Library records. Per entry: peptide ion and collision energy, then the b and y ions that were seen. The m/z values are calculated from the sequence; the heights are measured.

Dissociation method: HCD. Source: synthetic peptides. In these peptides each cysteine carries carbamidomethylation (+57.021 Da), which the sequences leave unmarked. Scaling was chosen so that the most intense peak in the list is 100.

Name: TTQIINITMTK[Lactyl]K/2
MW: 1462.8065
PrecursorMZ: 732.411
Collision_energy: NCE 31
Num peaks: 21
147.11 21 y1
203.10 32 b2
331.16 71 b3
347.23 35 y2
444.25 46 b4
448.28 38 y3
454.25 1 y7^2
557.33 8 b5
579.32 38 y4
671.37 8 b6
680.36 77 y5
681.89 1 y11^2
784.46 5 b7
793.45 30 y6
885.50 1 b8
907.49 92 y7
1020.58 100 y8
1117.59 1 b10
1133.66 49 y9
1261.72 17 y10
1362.77 1 y11

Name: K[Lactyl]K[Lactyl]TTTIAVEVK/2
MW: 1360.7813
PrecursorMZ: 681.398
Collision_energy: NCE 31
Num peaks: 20
147.11 100 y1
246.18 29 y2
273.17 2 y5^2
352.69 3 b5^2
375.22 35 y3
380.23 5 y7^2
401.24 59 b2
444.76 7 b7^2
474.29 10 y4
502.29 89 b3
545.33 21 y5
558.81 15 b9^2
658.41 5 y6
759.46 11 y7
817.47 2 b6
860.51 28 y8
888.50 11 b7
961.56 67 y9
1116.61 9 b9
1161.67 21 y10

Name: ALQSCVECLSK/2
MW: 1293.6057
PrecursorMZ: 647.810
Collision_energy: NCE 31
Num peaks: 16
147.11 100 y1
185.13 21 b2
234.14 19 y2
313.19 13 b3
318.65 1 y5^2
347.23 4 y3
400.22 4 b4
448.20 8 y7^2
507.26 15 y4
555.75 2 y9^2
560.25 3 b5
636.30 24 y5
735.37 13 y6
895.40 12 y7
982.43 35 y8
1110.49 16 y9

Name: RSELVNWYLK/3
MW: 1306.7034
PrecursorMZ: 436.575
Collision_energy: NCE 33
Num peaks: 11
147.11 27 y1
244.14 5 b2
260.20 23 y2
373.18 94 b3
423.26 19 y3
486.27 100 b4
585.34 11 b5
609.34 13 y4
699.38 11 b6
723.38 22 y5
822.45 3 y6

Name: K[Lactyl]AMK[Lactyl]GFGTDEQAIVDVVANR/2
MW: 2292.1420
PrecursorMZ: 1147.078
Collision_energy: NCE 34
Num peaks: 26
175.12 20 y1
272.16 75 b2
289.16 15 y2
360.20 42 y3
403.20 100 b3
459.27 45 y4
558.34 71 y5
603.32 13 b4
660.34 7 b5
673.36 58 y6
772.43 50 y7
807.41 6 b6
864.43 3 b7
885.52 31 y8
956.55 36 y9
965.48 4 b8
1084.61 27 y10
1209.55 3 b10
1213.65 36 y11
1328.68 33 y12
1408.64 3 b12
1429.73 19 y13
1486.75 74 y14
1633.82 30 y15
1690.84 90 y16
1890.96 17 y17